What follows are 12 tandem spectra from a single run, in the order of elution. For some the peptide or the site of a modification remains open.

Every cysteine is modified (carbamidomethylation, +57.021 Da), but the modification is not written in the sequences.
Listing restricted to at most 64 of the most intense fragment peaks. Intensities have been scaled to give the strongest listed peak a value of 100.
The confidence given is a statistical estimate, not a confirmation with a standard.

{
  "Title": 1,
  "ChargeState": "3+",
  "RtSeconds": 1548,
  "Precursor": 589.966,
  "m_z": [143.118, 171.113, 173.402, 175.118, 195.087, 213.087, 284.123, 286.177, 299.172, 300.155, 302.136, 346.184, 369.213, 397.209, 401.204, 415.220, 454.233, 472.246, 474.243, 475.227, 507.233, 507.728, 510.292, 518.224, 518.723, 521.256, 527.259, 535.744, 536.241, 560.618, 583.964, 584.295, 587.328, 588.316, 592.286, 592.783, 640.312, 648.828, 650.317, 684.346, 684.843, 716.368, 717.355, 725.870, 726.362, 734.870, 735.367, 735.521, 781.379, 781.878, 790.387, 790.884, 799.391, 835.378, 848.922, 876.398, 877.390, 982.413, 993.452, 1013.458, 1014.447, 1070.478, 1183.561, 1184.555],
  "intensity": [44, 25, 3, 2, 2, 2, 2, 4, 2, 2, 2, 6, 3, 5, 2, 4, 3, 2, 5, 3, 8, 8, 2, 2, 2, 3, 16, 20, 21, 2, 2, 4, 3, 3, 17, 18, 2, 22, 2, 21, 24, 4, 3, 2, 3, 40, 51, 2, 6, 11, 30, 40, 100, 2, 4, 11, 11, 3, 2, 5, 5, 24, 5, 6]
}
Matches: {"AVQ[+0.9840]TALIGHCELQGNR": "98%"}
Calculated monoisotopic mass: 1766.8734 Da | Explained intensity: 85% | Organism: Ferrimicrobium acidiphilum | Order not shown by the fragments: G14-N15
Peak labels:
y1 +R 175.12
y3 +GN 346.18
y4 +Q 474.24
y5 +L 587.33
y6 +E 716.37
y7 +C 876.40
y8 +H 1013.46
y8 2+ 507.23
y9 +G 1070.48
y9 2+ 535.74
y10 +I 1183.56
y10 2+ 592.29
y11 2+ +L 648.83
y12 2+ +A 684.35
y13 2+ +T 734.87
y14 2+ +Q[+0.9840] 799.39
y15 2+ +V 848.92
b2 +AV 171.11
b3 +Q[+0.9840] 300.16
b4 +T 401.20
y11-NH3 2+ 640.31
y13-H2O 2+ 725.87
y13-NH3 2+ 726.36
y14-H2O 2+ 790.39
y14-NH3 2+ 790.88
b5-H2O 454.23
a2 143.12
precursor-H2O 3+ 583.96
precursor-NH3 3+ 584.30
int GH 195.09
int Q[+0.9840]TA-H2O 284.12
int TAL 286.18
int LQG 299.17
int Q[+0.9840]TA 302.14
int Q[+0.9840]TAL 415.22
y9 2+ 13C 536.24
y10 2+ 13C 592.78
y12 2+ 13C 684.84
y13 2+ 13C 735.37
y10 13C 1184.56

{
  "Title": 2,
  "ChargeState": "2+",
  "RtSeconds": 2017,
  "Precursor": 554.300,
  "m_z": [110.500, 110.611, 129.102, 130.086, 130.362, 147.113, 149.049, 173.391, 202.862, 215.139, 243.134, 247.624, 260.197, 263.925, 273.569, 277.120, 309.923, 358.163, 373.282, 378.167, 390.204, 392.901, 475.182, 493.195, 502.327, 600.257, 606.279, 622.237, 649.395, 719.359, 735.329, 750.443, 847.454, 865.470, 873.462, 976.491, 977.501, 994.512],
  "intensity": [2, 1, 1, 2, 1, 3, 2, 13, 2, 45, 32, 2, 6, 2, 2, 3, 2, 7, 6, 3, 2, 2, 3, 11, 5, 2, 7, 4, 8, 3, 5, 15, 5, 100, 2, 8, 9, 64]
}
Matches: {"IEDTFEILK": "99%"}
Calculated monoisotopic mass: 1106.5859 Da | Explained intensity: 84% | Organism: Ferrimicrobium acidiphilum | Order not shown by the fragments: none
Peak labels:
y1 +K 147.11
y2 +L 260.20
y3 +I 373.28
y4 +E 502.33
y5 +F 649.40
y6 +T 750.44
y7 +D 865.47
y8 +E 994.51
b2 +IE 243.13
b3 +D 358.16
b5 +TF 606.28
b6 +E 735.33
y1-H2O 129.10
y1-NH3 130.09
y7-H2O 847.45
a2 215.14
int FE 277.12
int TFE 378.17
int FEI 390.20
int EDTF 493.20

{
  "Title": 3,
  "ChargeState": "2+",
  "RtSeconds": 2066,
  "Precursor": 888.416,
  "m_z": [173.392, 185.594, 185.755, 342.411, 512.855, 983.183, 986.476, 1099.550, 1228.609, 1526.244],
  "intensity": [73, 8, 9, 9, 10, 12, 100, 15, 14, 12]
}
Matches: {"GVEDFELPTFAEHQ[+0.9840]R": "50%", "none of these": "50%"}
Peak labels:
y8 986.48
y9 +L 1099.55
y10 +E 1228.61

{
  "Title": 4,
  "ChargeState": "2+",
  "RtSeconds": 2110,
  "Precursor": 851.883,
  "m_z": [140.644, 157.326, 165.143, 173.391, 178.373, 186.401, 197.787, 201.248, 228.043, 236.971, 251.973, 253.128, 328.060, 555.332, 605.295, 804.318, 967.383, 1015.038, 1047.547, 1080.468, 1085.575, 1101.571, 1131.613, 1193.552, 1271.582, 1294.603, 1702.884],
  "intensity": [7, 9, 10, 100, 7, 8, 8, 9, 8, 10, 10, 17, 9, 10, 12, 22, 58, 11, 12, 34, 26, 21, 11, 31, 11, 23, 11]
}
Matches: {"SASYTLLYDYSDAPH": "90%"}
Calculated monoisotopic mass: 1701.7522 Da | Explained intensity: 39% | Organism: Ferrimicrobium acidiphilum | Order not shown by the fragments: S1-Y4, D9-A13, P14-H15
Peak labels:
y2 +PH 253.13
y7 804.32
y8 +Y 967.38
y9 +L 1080.47
y10 +L 1193.55
y11 +T 1294.60
b6-H2O 605.30

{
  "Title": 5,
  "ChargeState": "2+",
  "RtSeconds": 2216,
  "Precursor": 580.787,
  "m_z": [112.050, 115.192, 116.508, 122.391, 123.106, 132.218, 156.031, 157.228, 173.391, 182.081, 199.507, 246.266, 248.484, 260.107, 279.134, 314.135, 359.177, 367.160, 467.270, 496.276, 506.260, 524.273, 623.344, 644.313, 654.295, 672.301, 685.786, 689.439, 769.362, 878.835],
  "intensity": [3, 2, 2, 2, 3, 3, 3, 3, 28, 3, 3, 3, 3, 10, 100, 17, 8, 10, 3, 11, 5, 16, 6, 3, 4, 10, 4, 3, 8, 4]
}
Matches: {"VCVPDTPIPY": "99%"}
Calculated monoisotopic mass: 1159.5583 Da | Explained intensity: 62% | Organism: Ferrimicrobium acidiphilum | Order not shown by the fragments: V1-C2, P4-T6
Peak labels:
y1 +Y 182.08
y2 +P 279.13
b2 +VC 260.11
b3 +V 359.18
b6 +PDT 672.30
b7 +P 769.36
b6-H2O 654.30
int PDT 314.14
int PDTPI 524.27

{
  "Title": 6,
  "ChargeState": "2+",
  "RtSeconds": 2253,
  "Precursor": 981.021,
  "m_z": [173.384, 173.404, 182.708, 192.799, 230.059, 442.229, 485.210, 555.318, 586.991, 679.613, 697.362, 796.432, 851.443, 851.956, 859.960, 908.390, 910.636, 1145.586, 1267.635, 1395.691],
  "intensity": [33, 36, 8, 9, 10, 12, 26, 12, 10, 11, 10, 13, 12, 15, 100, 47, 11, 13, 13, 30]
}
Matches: {"IEPLLQDEQVVLVSAHGN": "90%"}
Calculated monoisotopic mass: 1960.0266 Da | Explained intensity: 47% | Organism: Ferrimicrobium acidiphilum | Order not shown by the fragments: I1-E2, P3-L5, D7-V10, L12-V13, S14-N18
Peak labels:
y5 485.21
y7 +LV 697.36
y8 +V 796.43
y12 1267.64
y13 +Q 1395.69
y16 2+ +PLL 859.96
y16-NH3 2+ 851.44

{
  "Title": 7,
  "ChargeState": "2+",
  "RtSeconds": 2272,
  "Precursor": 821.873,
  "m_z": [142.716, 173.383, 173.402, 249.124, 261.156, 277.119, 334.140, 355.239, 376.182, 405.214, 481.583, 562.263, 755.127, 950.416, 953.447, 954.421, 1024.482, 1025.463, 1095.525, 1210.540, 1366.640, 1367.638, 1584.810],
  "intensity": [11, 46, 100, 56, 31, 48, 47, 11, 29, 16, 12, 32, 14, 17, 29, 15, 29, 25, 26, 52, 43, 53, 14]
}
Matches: {"FEGVDAADYLWN[+0.9840]NK": "95%"}
Calculated monoisotopic mass: 1641.7311 Da | Explained intensity: 63% | Organism: Ferrimicrobium acidiphilum | Order not shown by the fragments: F1-E2, D8-L10, N13-K14
Peak labels:
y2 +NK 261.16
y3 +N[+0.9840] 376.18
y4 +W 562.26
y7 +DYL 953.45
y8 +A 1024.48
y9 +A 1095.53
y10 +D 1210.54
y12 +GV 1366.64
b2 +FE 277.12
b3 +G 334.14
a2 249.12
y12 13C 1367.64

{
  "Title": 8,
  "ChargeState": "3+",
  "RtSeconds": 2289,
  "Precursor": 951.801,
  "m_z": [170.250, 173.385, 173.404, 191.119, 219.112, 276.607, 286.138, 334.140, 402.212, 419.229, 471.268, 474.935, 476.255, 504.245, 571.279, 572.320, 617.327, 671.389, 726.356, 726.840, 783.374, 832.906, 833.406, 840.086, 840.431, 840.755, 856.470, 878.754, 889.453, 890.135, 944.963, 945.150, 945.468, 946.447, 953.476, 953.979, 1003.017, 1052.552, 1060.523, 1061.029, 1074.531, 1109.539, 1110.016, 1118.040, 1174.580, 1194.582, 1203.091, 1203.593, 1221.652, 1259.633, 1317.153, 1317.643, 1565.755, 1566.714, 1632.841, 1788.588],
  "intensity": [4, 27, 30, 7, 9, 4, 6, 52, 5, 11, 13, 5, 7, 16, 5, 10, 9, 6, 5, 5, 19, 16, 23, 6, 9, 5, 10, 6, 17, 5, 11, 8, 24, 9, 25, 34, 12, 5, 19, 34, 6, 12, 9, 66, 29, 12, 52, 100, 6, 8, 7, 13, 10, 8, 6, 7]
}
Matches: {"FADLGIDDVQIVDDDLNHGQVTPQAR picked at isotope +2": "99%"}
Calculated monoisotopic mass: 2850.3784 Da | Explained intensity: 79% | Organism: Ferrimicrobium acidiphilum | Order not shown by the fragments: F1-A2, D13-H18, G19-Q20, P23-R26
Peak labels:
y4 471.27
y5 +T 572.32
y6 +V 671.39
y8 +GQ 856.47
y14 1565.76
y14 2+ 783.37
y15 2+ +V 832.91
y16 2+ +I 889.45
y17 2+ +Q 953.48
y18 2+ +V 1003.02
y19 2+ +D 1060.52
y20 2+ +D 1118.04
y21 2+ +I 1174.58
y22 2+ +G 1203.09
y23 2+ +L 1259.63
y23 3+ 840.09
y24 2+ +D 1317.15
b2 +FA 219.11
b3 +D 334.14
b5 +LG 504.25
b6 +I 617.33
b9 +DDV 946.45
b10 +Q 1074.53
y12-H2O 1317.64
y17-NH3 2+ 944.96
y20-NH3 2+ 1109.54
y22-NH3 2+ 1194.58
a2 191.12
a5 476.26
precursor-NH3 3+ 945.47
y15 2+ 13C 833.41
y17 2+ 13C 953.98
y19 2+ 13C 1061.03
y22 2+ 13C 1203.59

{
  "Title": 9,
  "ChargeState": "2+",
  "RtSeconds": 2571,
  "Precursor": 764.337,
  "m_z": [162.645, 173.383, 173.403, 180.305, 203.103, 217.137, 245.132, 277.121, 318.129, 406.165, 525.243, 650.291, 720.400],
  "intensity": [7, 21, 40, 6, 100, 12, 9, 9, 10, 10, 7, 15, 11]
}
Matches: {"MIFEEFEGNLDPS": "90%"}
Calculated monoisotopic mass: 1526.6599 Da | Explained intensity: 56% | Organism: Ferrimicrobium acidiphilum | Order not shown by the fragments: M1-I2, F3-E5, F6-L10, P12-S13
Peak labels:
y2 +PS 203.10
y3 +D 318.13
b2 +MI 245.13
b5 +FEE 650.29
a2 217.14

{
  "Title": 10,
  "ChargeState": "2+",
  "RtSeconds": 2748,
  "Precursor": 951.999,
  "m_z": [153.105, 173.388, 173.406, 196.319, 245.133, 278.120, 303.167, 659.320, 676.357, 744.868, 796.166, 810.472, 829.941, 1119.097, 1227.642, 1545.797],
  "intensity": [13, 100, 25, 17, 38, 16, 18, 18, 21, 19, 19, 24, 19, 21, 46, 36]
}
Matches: {"IMLGNFAQAFTHVGLVNA": "60%", "none of these": "40%"}
Peak labels:
y3 +VNA 303.17
y12 1227.64
y15 +GNF 1545.80
y16 2+ +L 829.94
b2 +IM 245.13
b6 676.36
b6-NH3 659.32

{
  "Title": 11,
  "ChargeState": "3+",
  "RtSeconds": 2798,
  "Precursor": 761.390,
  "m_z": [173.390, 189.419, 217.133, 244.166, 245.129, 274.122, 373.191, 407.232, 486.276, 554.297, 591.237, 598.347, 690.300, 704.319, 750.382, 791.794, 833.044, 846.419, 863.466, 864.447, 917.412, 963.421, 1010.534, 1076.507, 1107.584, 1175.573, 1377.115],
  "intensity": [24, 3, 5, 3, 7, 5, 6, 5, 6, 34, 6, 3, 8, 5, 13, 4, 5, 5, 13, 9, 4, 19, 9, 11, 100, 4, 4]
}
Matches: {"AAMVLSGDW[+31.9898]LVPFLNQTYPK": "85%", "none of these": "15%"}
Calculated monoisotopic mass: 2281.1453 Da | Explained intensity: 75% | Organism: Ferrimicrobium acidiphilum | Order not shown by the fragments: A1-M3, S6-W9, N15-T17, P19-K20
Peak labels:
y2 +PK 244.17
y3 +Y 407.23
y6 +NQT 750.38
y7 +L 863.47
y8 +F 1010.53
y9 +P 1107.58
y9 2+ 554.30
b3 +AAM 274.12
b4 +V 373.19
b5 +L 486.28
b9 963.42
b10 +L 1076.51
b11 +V 1175.57
int PF-CO 217.13
int PF 245.13

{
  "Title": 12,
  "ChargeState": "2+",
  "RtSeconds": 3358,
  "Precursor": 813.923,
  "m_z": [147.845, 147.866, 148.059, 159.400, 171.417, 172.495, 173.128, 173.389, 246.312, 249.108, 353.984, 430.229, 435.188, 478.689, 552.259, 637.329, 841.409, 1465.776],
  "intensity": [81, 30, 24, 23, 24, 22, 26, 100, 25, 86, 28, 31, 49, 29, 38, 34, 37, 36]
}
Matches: {"SLSAAATAIAAFVGFTE": "90%"}
Calculated monoisotopic mass: 1625.8301 Da | Explained intensity: 35% | Organism: Ferrimicrobium acidiphilum | Order not shown by the fragments: S1-A5, A6-I9, A10-F15
Peak labels:
y1 +E 148.06
y2 +T 249.11
y8 841.41
b5 430.23
y4-H2O 435.19
a2 173.13

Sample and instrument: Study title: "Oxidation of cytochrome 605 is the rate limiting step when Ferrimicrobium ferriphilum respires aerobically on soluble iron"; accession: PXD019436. The sample was obtained from Ferrimicrobium acidiphilum DSM 19497. The protease here was trypsin. The instrument was Orbitrap Fusion, and the fragmentation method was HCD.